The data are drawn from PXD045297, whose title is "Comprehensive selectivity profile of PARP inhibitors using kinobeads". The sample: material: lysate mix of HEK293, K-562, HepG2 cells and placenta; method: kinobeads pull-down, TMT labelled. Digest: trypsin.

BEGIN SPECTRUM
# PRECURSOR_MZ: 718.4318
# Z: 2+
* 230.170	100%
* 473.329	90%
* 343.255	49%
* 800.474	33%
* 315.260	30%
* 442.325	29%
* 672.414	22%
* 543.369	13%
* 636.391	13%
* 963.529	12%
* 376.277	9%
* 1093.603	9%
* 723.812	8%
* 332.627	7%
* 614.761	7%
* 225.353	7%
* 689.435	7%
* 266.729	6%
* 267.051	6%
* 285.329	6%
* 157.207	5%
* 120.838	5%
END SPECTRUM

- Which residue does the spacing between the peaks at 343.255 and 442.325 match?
  Gap 99.070: valine (V), residue mass 99.068.

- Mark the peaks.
  whole tag at 230.170, a1 at 315.260, b1 at 343.255, y1 at 376.277, b2 at 442.325, y2 at 473.329, b3 at 543.369, y3 at 636.391, b4 at 672.414, b5 at 800.474, b6 at 963.529, y7 at 1093.603

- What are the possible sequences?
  {"(+229.16)-IVTEQYPK(+229.16)": 0.99}

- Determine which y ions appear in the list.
  y1, y2, y3 and y7.

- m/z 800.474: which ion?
  At m/z 800.474: b5, corresponding to the first 5 residues (IVTEQ), charge 1+.

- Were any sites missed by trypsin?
  There are none.

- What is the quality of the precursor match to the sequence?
  The expected m/z is 718.4317, making the error +0.2 ppm.